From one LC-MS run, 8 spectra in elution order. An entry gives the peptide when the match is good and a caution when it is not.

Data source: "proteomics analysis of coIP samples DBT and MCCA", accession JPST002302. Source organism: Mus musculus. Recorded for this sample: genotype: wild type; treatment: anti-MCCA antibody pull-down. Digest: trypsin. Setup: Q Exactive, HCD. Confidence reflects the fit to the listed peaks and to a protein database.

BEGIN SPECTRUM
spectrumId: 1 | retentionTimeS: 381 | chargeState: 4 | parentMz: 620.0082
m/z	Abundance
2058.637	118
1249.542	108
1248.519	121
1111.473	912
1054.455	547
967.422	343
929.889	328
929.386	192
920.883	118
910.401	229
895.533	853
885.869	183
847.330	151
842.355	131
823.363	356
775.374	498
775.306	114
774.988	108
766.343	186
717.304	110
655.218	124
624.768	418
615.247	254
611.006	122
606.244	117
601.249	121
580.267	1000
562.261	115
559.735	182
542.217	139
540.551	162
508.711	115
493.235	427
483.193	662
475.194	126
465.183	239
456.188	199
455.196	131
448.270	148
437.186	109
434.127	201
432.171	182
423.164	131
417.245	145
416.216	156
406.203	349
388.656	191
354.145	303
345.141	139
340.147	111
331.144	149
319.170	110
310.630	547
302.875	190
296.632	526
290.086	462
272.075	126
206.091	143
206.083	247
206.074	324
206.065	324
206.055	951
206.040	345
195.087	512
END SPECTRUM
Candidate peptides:
* HGSGSGHSSSYGQHGSGSGWSSSSGR	very strong
Annotated peaks:
b2	195.09
b7++	310.63
y3	319.17
b8-H2O++	345.14
b8++	354.15
b9-H2O++	388.66
y4	406.20
b10-H2O++	432.17
a6	455.20
b14+++	456.19
b6-H2O	465.18
b15+++	475.19
b6	483.19
y5	493.24
b12-H2O++	542.22
y6-H2O	562.26
y6	580.27
b13-H2O++	606.24
b13++	615.25
y13++	624.77
y15++	717.30
y7	766.34
b17-H2O++	775.31
y8	823.36
y17++	842.36
b19-H2O++	847.33
y18++	885.87
y9	910.40
y19-NH3++	920.88
y19++	929.39
y19++ iso1	929.89
y10	967.42
y11	1054.46
y12	1111.47
y13	1248.52

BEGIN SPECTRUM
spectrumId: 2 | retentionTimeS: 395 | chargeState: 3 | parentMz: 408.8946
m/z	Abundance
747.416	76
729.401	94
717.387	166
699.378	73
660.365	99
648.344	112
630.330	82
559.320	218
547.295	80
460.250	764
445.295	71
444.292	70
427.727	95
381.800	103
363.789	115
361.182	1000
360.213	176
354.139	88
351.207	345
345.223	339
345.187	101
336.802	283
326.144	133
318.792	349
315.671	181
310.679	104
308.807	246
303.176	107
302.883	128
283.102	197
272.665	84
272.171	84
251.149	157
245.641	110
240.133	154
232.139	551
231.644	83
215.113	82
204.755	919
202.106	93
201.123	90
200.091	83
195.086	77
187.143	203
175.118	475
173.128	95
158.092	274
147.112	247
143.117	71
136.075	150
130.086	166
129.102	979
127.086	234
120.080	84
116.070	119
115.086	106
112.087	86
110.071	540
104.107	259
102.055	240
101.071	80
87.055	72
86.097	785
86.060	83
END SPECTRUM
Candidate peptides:
* EKLHGTVVEGR	very strong
Annotated peaks:
imm L/I	86.10
a1	102.06
imm H	110.07
imm R-NH3	112.09
y1-NH3	158.09
int TV-CO	173.13
y1	175.12
int HG	195.09
int TV	201.12
y2-NH3	215.11
y2	232.14
b2-H2O	240.13
b4-H2O++	245.64
int LH	251.15
y3	361.18
y8++	427.73
y4	460.25
b5-H2O	547.30
y5	559.32
b6-H2O	648.34
y6	660.37
y7-H2O	699.38
y7	717.39
b7-H2O	747.42

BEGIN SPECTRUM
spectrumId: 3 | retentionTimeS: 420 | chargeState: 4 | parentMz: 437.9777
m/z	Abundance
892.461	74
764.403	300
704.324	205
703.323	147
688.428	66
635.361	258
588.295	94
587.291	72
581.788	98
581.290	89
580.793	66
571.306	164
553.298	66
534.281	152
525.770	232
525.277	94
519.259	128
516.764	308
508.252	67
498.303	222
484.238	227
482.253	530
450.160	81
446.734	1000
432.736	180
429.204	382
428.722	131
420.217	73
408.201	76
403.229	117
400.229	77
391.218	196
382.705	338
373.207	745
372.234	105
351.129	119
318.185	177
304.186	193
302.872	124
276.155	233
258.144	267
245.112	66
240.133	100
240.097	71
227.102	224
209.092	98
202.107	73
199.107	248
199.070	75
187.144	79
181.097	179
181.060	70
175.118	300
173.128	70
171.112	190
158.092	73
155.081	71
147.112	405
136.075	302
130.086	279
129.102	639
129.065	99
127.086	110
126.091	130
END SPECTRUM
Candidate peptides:
* LRVEHEQASQPTPEK	very strong
Annotated peaks:
b2-NH3++	127.09
y1-H2O	129.10
y1-NH3	130.09
y1	147.11
int PT-CO	171.11
int PT-H2O	181.10
int PT	199.11
int PE-H2O	209.09
int PE	227.10
y2-H2O	258.14
y2	276.16
b5++	318.19
y3	373.21
b6++	382.71
y8-H2O++	420.22
b7++	446.73
b8++	482.25
b4	498.30
b9-H2O++	516.76
b9++	525.77
y5-H2O	553.30
y5	571.31
b10-H2O++	580.79
b10-NH3++	581.29
b10-NH3++ iso1	581.79
b5	635.36
b6	764.40
b7	892.46

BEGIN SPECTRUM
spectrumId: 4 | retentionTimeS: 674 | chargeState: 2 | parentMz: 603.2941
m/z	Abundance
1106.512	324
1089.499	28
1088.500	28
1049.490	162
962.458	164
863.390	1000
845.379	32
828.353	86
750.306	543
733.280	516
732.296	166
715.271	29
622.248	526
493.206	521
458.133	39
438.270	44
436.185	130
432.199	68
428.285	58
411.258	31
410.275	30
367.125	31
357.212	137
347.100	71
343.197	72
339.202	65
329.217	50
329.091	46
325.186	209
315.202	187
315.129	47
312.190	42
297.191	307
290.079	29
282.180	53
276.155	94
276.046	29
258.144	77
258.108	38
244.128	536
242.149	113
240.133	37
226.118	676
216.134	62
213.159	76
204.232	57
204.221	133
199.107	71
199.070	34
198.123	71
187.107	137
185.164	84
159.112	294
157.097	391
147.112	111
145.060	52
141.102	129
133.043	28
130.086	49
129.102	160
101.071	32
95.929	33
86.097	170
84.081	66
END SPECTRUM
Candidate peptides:
* VGSVLQEGC[Carbamidomethyl]EK	very strong
Annotated peaks:
imm K-NH3	84.08
imm L/I	86.10
imm Q	101.07
a2	129.10
y1-NH3	130.09
imm C(cam)	133.04
int GS	145.06
y1	147.11
b2	157.10
int SV-CO	159.11
int VL-CO	185.16
int SV	187.11
int VL	213.16
a3	216.13
b3-H2O	226.12
int LQ	242.15
b3	244.13
int QE	258.11
y2-H2O	258.14
y2	276.16
int C[Carbamidomethyl]E	290.08
int QEG	315.13
a4	315.20
b4-H2O	325.19
int EGC[Carbamidomethyl]-H2O	329.09
b4	343.20
int EGC[Carbamidomethyl]	347.10
int GSVL	357.21
y7++	432.20
y3	436.19
b5-H2O	438.27
y4	493.21
y5	622.25
y6-H2O	732.30
y6-NH3	733.28
y6	750.31
y7-H2O	845.38
y7	863.39
y8	962.46
y9	1049.49
y10-H2O	1088.50
y10-H2O iso1	1089.50
y10	1106.51

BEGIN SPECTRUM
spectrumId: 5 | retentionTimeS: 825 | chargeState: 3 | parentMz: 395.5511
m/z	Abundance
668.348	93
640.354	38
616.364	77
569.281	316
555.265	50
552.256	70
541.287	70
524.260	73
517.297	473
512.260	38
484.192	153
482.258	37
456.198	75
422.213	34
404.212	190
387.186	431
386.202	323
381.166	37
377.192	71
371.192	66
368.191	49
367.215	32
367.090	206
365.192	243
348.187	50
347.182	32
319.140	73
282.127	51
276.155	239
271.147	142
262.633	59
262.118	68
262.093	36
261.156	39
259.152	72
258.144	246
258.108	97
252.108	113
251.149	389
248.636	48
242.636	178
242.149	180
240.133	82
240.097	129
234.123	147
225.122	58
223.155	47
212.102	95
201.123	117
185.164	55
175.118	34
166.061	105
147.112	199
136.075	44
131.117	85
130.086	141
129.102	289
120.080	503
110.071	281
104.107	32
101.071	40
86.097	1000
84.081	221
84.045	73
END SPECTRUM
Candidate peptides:
* IHNFGVIQEK	very strong
Annotated peaks:
imm E-H2O	84.05
imm K-NH3	84.08
imm L/I	86.10
imm Q	101.07
imm H	110.07
imm F	120.08
y1-H2O	129.10
y1-NH3	130.09
y1	147.11
a2	223.16
int NF-CO	234.12
int QE-H2O	240.10
int IQ	242.15
b2	251.15
int HN	252.11
int QE	258.11
y2-H2O	258.14
y4++	259.15
int NF	262.12
y2	276.16
int NFG	319.14
b3-H2O	347.18
b3	365.19
int IQE	371.19
y3-H2O	386.20
y3-NH3	387.19
y3	404.21
int HNFG	456.20
b4	512.26
y4	517.30
a5	541.29
b5-NH3	552.26
b5	569.28
y5	616.36
a6	640.35
b6	668.35

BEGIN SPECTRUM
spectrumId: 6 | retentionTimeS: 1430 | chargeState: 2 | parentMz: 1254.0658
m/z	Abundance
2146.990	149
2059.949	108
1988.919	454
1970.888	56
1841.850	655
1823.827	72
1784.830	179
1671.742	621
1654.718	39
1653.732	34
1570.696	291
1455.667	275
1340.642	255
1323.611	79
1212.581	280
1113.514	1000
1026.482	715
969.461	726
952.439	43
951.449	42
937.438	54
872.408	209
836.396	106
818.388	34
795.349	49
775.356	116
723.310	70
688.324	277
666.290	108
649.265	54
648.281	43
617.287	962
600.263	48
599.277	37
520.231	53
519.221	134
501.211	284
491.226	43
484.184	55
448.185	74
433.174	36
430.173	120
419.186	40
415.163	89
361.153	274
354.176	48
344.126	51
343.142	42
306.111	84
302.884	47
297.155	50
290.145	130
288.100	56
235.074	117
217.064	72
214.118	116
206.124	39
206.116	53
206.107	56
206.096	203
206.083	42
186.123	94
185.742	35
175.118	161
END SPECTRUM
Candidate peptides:
* NVM[Oxidation]SAFGLTDDQVSGPPSAPTEDR	very strong
Annotated peaks:
y1	175.12
a2	186.12
b2	214.12
int M[Oxidation]S-H2O	217.06
int M[Oxidation]S	235.07
int M[Oxidation]SA-H2O	288.10
y2	290.15
b3-CH4SO	297.16
int M[Oxidation]SA	306.11
b3-H2O	343.14
b3-NH3	344.13
b3	361.15
y3	419.19
b4-H2O	430.17
b4	448.19
a5	491.23
b5-H2O	501.21
b5	519.22
y4	520.23
y5-H2O	599.28
y5-NH3	600.26
y5	617.29
b6-H2O	648.28
b6-NH3	649.27
b6	666.29
y6	688.32
b7	723.31
y7	775.36
b8-H2O	818.39
b8	836.40
y8	872.41
b9	937.44
y9-H2O	951.45
y9-NH3	952.44
y9	969.46
y10	1026.48
y11	1113.51
y12	1212.58
y13-NH3	1323.61
y13	1340.64
y14	1455.67
y15	1570.70
y16-H2O	1653.73
y16-NH3	1654.72
y16	1671.74
y17	1784.83
y18-H2O	1823.83
y18	1841.85
b20-NH3	1970.89
y19	1988.92
y20	2059.95
y21	2146.99

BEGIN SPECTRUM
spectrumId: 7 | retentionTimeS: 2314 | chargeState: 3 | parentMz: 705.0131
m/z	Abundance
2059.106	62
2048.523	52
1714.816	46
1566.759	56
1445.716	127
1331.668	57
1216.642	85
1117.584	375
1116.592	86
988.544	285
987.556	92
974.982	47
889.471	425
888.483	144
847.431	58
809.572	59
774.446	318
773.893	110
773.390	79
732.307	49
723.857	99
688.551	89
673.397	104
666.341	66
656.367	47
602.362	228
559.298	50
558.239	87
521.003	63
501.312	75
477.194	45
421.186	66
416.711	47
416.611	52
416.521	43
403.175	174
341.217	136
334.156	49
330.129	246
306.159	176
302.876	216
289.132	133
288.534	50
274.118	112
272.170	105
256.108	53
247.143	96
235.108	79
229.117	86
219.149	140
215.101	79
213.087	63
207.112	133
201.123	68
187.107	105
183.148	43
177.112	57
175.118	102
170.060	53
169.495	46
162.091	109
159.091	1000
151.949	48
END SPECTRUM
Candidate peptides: no reliable match

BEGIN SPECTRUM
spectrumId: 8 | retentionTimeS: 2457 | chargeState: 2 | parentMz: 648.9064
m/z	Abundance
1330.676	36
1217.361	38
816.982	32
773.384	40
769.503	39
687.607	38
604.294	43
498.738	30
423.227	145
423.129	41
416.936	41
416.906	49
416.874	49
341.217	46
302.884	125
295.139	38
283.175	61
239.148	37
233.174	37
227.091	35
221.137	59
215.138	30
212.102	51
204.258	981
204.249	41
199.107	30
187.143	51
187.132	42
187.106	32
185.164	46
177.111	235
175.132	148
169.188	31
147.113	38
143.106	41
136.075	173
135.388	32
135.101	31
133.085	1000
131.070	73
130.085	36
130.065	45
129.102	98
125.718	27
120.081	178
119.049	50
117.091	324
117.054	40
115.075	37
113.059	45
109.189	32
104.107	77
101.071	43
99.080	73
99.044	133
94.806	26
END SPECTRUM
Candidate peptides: unknown